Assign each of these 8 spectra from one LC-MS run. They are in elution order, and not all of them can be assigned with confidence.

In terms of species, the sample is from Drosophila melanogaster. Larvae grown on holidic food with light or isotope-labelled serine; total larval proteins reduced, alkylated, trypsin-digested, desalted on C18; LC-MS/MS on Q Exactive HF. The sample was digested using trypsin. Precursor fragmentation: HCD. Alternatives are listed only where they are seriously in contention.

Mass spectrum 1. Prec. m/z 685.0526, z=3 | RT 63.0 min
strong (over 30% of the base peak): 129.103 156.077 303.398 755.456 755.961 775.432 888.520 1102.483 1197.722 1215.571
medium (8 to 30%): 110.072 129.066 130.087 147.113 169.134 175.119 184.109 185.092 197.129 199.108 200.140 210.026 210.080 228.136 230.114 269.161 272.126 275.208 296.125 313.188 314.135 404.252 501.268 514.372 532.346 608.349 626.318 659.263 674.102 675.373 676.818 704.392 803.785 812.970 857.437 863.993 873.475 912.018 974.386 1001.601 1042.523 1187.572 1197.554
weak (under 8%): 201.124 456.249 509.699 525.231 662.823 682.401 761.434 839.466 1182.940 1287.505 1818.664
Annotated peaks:
129.066  b2
129.103  y1-H2O
130.087  y1-NH3
147.113  y1
230.114  b3
275.208  y2
296.125  internal-PTD-H2O
313.188  internal-PSK
314.135  internal-PTD
404.252  y3
501.268  internal-DKEK
525.231  b6-H2O
532.346  y4
608.349  y17^3
626.318  internal-PTDPSK
704.392  y6
755.456  y14^2
755.961  y14^2+i
775.432  y7
812.970  y15^2
888.520  y8
912.018  y17^2
1001.601  y9
1197.722  y11
Top hit: GATPTDPSKPVLLAGDKEKK with an M+1 precursor
How sure: 99%
Alternatives: -

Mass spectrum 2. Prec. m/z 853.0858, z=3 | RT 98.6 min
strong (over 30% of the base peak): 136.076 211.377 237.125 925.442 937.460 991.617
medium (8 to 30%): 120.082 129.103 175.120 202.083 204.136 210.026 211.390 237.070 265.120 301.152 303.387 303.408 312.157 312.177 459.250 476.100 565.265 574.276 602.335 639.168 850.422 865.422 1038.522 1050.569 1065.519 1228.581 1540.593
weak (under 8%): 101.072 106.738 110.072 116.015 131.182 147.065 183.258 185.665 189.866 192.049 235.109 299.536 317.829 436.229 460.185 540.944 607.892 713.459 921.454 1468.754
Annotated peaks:
110.072  H immonium
129.103  y1-H2O
136.076  Y immonium
204.136  y2
237.125  a2
265.120  b2
301.152  y3-H2O
565.265  b5
865.422  y15^2
925.442  y8
1038.522  y9
1468.754  y13
Top hit: TYSNVYVC[Carbamidomethyl]TGPLYLPHKEDDGK with an M+1 precursor
How sure: 90%
Alternatives: -

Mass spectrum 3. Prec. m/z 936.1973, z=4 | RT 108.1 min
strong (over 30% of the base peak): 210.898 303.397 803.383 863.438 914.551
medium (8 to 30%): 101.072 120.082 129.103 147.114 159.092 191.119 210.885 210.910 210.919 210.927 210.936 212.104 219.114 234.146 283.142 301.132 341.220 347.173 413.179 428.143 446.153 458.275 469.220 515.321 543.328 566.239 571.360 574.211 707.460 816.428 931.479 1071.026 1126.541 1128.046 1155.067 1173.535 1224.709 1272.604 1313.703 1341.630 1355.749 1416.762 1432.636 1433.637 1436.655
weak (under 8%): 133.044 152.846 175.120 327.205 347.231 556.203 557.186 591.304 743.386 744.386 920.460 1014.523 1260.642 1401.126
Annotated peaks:
101.072  Q immonium
120.082  F immonium
129.103  y1-H2O
133.044  C(cam) immonium
147.114  y1
159.092  W immonium
191.119  a2
219.114  b2
234.146  y2
283.142  internal-NPA
347.173  b3
413.179  internal-NPNS
591.304  y5
803.383  y7
863.438  y16^2
920.460  y17^2
931.479  y8
1071.026  y19^2
1155.067  y21^2
1173.535  b10
1272.604  b11
1313.703  y12
1432.636  b12
1433.637  b12+i
Top hit: AFQFVEQHGEVC[Carbamidomethyl]PAN[Deamidated]WNPNSNPATIKPDVEESK with an M+1 precursor
How sure: 50%
Alternatives: AFQFVEQHGEVC[Carbamidomethyl]PANWNPNSNPATIKPDVEESK with an M+2 precursor (35%); AFQFVEQHGEVC[Carbamidomethyl]PANWN[Deamidated]PNSNPATIKPDVEESK with an M+1 precursor (5%)
A deamidated peptide is hard to tell from a heavier isotope of the unmodified one.

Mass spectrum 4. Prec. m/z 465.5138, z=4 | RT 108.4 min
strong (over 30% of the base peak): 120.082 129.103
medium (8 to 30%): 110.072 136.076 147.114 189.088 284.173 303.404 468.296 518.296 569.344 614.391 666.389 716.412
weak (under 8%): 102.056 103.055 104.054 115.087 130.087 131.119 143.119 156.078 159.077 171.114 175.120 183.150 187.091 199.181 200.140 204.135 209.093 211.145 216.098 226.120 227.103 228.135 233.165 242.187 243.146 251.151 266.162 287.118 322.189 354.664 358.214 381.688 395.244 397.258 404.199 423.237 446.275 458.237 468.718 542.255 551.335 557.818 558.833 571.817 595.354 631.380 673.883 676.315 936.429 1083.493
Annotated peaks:
102.056  E immonium
110.072  H immonium
120.082  F immonium
129.103  y1-H2O
130.087  y1-NH3
143.119  internal-GL-CO
147.114  y1
171.114  internal-GL
183.150  internal-PL-CO
211.145  internal-PL
226.120  b2-NH3
243.146  b2
251.151  internal-IH
266.162  y2-H2O
284.173  y2
322.189  internal-AIH
358.214  internal-FPL
395.244  b4-H2O
397.258  y3
423.237  internal-TAIH
458.237  b8-NH3^2
468.296  y4
551.335  y5-H2O
569.344  y5
571.817  b10^2
716.412  y6
Top hit: NKGLEDKFPLFTAIHK with an M+1 precursor
How sure: 90%
Alternatives: -

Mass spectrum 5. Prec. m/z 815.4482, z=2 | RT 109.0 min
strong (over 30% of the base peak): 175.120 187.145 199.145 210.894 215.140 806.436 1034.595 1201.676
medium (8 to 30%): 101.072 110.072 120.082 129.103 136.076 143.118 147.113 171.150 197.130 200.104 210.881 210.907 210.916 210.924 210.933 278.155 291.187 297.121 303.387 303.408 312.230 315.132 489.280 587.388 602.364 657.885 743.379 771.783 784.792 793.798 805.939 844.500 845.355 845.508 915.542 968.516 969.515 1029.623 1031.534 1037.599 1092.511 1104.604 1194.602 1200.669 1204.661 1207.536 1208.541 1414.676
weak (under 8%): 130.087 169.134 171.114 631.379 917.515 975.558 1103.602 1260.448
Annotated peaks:
101.072  a1
175.120  y1
200.104  b2
297.121  b3-H2O
315.132  b3
489.280  y4
602.364  y5
805.939  parent-NH3^2
806.436  parent-NH3^2+i
844.500  y7
845.508  y7+i
915.542  y8
1200.669  y11
1201.676  y11+i
Top hit: QADIGDLANKLNSIR with an M+2 precursor
How sure: 90%
Alternatives: -

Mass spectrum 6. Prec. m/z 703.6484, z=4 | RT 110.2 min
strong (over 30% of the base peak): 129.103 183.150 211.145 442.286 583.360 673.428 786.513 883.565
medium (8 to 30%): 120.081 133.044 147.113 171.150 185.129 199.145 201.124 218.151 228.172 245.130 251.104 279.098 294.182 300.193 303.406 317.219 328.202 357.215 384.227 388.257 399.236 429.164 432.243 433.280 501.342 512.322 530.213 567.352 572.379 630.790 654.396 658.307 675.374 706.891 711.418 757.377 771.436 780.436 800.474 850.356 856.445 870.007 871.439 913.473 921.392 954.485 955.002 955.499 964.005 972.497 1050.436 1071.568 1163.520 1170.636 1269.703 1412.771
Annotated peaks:
129.103  y1-H2O
133.044  C(cam) immonium
147.113  y1
171.150  internal-VV-CO
183.150  internal-PL-CO
185.129  internal-AL
199.145  internal-VV
201.124  y2-NH3
211.145  internal-PL
218.151  y2
228.172  internal-VK
300.193  y3-NH3
317.219  y3
328.202  b4
357.215  internal-TALA
388.257  y4
399.236  b5
429.164  internal-PSED
433.280  y9-H2O^2
442.286  y9^2
501.342  y5
512.322  b6
530.213  internal-PSEDT
567.352  internal-PLTALA
572.379  y6
583.360  b7
654.396  b8
673.428  y7
706.891  y14^2
711.418  b9
786.513  y8
870.007  y17^2
883.565  y9
954.485  b11-H2O
955.002  b20-H2O^2
955.499  b20-NH3^2
964.005  b20^2
972.497  b11
1071.568  b12
1170.636  b13
1269.703  b14
1412.771  y14
Top hit: KAGAALAAGC[Carbamidomethyl]TVVVKPSEDTPLTALAVAK with an M+2 precursor
How sure: 99%
Alternatives: -

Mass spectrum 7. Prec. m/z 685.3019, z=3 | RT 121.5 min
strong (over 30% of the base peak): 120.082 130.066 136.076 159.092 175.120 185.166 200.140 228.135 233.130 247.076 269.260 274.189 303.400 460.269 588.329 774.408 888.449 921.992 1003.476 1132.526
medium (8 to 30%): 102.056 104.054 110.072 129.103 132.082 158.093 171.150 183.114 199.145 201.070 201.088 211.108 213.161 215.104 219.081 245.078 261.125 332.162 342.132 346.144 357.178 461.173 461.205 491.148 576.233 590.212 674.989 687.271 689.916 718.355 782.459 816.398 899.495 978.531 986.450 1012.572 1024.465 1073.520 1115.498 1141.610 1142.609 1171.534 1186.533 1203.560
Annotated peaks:
102.056  E immonium
104.054  M immonium
136.076  Y immonium
158.093  y1-NH3
159.092  W immonium
175.120  y1
201.088  internal-AE
215.104  internal-DV
219.081  a2
233.130  internal-PY-CO
245.078  internal-DE
247.076  b2
261.125  internal-PY
274.189  y2
332.162  internal-PYA
342.132  internal-DEP
346.144  b3
460.269  y3
461.173  b4
461.205  internal-EPYA
576.233  internal-PYAED
588.329  y4
590.212  b5
687.271  b6
774.408  y5
888.449  y6
986.450  y7-NH3
1003.476  y7
1115.498  y8-NH3
1132.526  y8
1186.533  y9-NH3
1203.560  y9
Top hit: MDVDEPYAEDNWQWVR with an M+1 precursor
How sure: 99%
Alternatives: -

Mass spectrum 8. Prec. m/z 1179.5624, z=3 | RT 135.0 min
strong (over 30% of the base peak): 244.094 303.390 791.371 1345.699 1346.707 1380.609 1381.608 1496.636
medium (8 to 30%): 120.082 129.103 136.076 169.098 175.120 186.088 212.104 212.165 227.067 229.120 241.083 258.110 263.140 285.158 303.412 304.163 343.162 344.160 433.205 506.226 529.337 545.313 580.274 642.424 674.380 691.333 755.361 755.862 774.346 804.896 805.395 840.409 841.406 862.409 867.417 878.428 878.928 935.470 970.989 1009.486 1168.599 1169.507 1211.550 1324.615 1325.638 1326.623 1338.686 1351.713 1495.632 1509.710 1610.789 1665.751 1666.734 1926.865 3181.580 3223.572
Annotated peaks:
120.082  F immonium
175.120  y1
244.094  internal-GAD
258.110  internal-AAD
285.158  internal-GQV
304.163  y2
433.205  y3
580.274  y4
691.333  b14^2
755.361  b15^2
755.862  b15^2+i
774.346  y6-NH3
791.371  y6
804.896  b16^2
805.395  b16^2+i
862.409  y7
867.417  b8
878.428  b17^2
878.928  b17^2+i
1009.486  y8
1169.507  y9
1211.550  b12
1380.609  y11
1381.608  y11+i
1495.632  y12
1496.636  y12+i
1509.710  b15
1665.751  y14
Top hit: KWTHAGADSAADLGQVFIAVDPNC[Carbamidomethyl]FAPNFEER with an M+3 precursor
How sure: 85%
Alternatives: KWTHAGADSAADLGQVFIAVDPN[Deamidated]C[Carbamidomethyl]FAPNFEER with an M+2 precursor (10%); KWTHAGADSAADLGQ[Deamidated]VFIAVDPNC[Carbamidomethyl]FAPNFEER with an M+2 precursor (5%)
A deamidated peptide is hard to tell from a heavier isotope of the unmodified one.